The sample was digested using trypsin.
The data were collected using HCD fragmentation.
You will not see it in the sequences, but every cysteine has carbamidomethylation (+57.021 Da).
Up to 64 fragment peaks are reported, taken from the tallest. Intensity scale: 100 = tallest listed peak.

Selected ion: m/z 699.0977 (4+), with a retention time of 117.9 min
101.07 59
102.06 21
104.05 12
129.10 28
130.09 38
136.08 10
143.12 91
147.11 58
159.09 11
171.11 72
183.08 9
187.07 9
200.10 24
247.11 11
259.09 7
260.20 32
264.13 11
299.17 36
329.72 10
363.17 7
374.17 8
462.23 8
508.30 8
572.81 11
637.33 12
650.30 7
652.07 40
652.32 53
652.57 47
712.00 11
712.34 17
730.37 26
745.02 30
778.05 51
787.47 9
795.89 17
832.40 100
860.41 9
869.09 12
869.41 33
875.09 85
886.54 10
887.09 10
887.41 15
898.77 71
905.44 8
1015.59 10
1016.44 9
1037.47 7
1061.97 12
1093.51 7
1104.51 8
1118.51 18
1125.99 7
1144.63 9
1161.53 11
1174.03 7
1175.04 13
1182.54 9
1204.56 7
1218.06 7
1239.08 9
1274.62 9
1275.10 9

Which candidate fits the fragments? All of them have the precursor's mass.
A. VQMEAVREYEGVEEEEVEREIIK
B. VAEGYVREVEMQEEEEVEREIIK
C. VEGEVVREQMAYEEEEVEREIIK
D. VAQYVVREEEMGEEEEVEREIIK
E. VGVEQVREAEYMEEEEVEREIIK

The answer is D, VAQYVVREEEMGEEEEVEREIIK.

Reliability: confident
Matched peaks:
101.07: immonium Q
102.06: immonium E
104.05: immonium M
129.10: y1-18
130.09: y1-17
136.08: immonium Y
143.12: a2
147.11: y1
171.11: b2
187.07: internal GE
200.10: internal AQ
259.09: internal EE
260.20: y2
299.17: b3
329.72: y5^2
363.17: internal AQY
462.23: b4
572.81: y9^2
637.33: y10^2
712.00: y17^3
712.34: y17^3+i
730.37: y12^2
745.02: y18^3
778.05: y19^3
787.47: y6
795.89: y13^2
832.40: y20^3
860.41: y14^2
875.09: y21^3
898.77: y22^3
1015.59: y8
1144.63: y9